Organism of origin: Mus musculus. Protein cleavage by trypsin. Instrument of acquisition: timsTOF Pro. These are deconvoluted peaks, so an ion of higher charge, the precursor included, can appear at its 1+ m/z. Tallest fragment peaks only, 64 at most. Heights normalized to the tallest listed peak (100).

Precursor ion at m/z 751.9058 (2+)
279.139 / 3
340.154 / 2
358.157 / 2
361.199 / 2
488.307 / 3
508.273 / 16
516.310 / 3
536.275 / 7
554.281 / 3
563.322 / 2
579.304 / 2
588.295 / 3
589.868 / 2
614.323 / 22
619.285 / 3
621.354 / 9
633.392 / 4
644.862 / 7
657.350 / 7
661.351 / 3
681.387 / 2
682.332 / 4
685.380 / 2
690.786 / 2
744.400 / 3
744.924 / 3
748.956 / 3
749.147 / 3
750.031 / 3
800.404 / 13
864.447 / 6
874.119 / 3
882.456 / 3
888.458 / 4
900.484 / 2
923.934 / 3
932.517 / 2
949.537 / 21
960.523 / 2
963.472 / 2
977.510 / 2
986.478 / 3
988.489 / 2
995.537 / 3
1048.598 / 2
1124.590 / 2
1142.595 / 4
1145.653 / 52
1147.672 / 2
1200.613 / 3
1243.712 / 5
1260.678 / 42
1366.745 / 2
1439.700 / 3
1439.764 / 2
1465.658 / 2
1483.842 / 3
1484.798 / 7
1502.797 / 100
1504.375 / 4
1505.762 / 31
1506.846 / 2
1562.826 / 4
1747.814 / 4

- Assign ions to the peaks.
  508.27 y4, 621.35 y5, 949.54 y7, 1048.60 y8, 1145.65 y9, 1260.68 y10, 358.16 b3, 554.28 b5, 682.33 b6, 882.46 b7, 995.54 b8, 1142.60 b9, 932.52 y7-NH3, 340.15 b3-H2O, 536.28 b5-H2O, 864.45 b7-H2O, 1124.59 b9-H2O, 1502.80 prec

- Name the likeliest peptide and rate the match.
  ELDPVQK[Lactyl]LFVDK
Certainty: 0.90